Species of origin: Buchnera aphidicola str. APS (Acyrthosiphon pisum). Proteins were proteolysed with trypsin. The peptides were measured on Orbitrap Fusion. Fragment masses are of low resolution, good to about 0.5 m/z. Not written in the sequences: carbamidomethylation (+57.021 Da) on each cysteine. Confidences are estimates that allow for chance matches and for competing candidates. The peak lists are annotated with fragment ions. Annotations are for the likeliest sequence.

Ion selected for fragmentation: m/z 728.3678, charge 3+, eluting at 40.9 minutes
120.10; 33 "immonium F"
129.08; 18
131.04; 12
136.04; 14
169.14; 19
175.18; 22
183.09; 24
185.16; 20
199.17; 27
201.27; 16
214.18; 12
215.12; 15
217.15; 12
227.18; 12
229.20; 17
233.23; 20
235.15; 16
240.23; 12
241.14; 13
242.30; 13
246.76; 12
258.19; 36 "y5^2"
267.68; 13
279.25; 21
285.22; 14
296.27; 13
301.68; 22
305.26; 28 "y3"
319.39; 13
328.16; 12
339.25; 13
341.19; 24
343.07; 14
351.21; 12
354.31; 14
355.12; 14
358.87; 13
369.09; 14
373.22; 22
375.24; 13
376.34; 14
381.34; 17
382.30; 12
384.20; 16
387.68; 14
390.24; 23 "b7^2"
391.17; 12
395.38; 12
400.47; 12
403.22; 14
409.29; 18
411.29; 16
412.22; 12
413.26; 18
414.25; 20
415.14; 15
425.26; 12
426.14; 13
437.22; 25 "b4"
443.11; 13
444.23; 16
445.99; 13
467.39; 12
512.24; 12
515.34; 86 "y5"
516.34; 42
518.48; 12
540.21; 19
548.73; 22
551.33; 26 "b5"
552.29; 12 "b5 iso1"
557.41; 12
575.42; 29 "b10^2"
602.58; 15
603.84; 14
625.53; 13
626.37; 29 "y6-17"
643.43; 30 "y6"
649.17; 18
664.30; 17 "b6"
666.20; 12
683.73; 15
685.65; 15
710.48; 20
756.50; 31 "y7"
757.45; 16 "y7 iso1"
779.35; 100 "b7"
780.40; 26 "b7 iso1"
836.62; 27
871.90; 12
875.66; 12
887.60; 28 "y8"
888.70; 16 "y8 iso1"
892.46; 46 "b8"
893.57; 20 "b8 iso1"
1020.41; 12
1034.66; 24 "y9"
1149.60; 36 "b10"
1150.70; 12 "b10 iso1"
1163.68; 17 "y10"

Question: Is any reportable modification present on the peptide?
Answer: None.

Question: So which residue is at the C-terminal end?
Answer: That is lysine (K).

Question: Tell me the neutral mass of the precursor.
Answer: By the relation M = (m/z − 1.00728) × 3, M is 2182.082 Da.

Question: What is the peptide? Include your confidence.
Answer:
1. HANNNIDIQEFMIQPISAK (near certain, 99%)